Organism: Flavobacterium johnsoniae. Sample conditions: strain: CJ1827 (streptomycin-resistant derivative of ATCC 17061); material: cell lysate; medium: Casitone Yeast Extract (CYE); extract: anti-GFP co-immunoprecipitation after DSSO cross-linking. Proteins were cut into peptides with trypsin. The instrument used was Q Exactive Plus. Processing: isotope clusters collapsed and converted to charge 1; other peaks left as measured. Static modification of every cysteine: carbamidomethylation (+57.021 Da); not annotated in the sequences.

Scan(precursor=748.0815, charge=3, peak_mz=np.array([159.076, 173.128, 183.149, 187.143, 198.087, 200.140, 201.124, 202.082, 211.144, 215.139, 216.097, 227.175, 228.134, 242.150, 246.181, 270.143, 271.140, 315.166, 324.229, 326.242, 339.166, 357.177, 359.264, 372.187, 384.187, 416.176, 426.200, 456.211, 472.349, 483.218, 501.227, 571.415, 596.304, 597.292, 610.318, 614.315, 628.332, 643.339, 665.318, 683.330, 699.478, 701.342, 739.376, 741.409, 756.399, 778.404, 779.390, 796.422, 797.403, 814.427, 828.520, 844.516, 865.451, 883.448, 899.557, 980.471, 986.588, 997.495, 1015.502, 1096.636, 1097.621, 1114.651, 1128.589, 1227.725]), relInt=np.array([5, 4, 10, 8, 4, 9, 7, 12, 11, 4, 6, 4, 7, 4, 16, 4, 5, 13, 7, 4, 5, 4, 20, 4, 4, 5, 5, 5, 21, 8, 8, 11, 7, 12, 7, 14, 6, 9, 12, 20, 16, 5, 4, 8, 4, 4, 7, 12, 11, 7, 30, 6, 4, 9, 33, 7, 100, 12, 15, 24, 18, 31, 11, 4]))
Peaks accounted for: no assignments
Leading candidate: none found
Observed mass: 2241.223 Da